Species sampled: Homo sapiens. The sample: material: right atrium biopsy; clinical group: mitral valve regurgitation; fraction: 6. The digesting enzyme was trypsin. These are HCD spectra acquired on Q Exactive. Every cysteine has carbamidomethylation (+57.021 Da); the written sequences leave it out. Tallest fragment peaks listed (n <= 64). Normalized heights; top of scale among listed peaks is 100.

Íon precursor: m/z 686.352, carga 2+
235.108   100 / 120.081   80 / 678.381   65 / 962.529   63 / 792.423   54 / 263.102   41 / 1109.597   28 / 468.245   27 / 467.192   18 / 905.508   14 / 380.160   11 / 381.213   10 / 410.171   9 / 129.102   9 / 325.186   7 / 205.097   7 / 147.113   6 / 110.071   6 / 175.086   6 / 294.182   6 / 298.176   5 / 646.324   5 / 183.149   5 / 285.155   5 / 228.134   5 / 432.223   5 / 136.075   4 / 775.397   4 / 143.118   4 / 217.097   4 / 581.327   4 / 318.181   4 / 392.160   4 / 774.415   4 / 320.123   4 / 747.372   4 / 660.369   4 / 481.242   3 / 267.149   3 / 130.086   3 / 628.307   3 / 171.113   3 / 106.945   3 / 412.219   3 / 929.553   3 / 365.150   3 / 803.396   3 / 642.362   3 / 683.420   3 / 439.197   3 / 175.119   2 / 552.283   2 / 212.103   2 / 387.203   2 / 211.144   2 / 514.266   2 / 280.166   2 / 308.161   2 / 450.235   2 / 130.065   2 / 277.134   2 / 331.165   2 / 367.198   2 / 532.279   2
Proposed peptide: DFFGINPISSFK
How sure: 99%
Explained intensity: 87% | Bond coverage: 10 of 11 | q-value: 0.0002 | Organism: Homo sapiens | Order not shown by the fragments: D1-F2
Assignments: y1 = 147.113, y2 = 294.182, y3 = 381.213, y4 = 468.245, y5 = 581.327, y6 = 678.381, y7 = 792.423, y8 = 905.508, y9 = 962.529, y10 = 1109.597, b2 = 263.102, b3 = 410.171, b4 = 467.192, y1-H2O = 129.102, y1-NH3 = 130.086, y4-H2O = 450.235, y6-H2O = 660.369, y7-H2O = 774.415, y7-NH3 = 775.397, b3-H2O = 392.160, a2 = 235.108, a4 = 439.197, GI-CO internal = 143.118, GI internal = 171.113, PI-CO internal = 183.149, FG internal = 205.097, PI internal = 211.144, NP internal = 212.103, IN internal = 228.134, PIS-H2O internal = 280.166, GIN internal = 285.155, PIS internal = 298.176, FGI internal = 318.181, INP internal = 325.186, NPIS internal = 412.219, FGIN internal = 432.223, PISSF internal = 532.279, immonium F = 120.081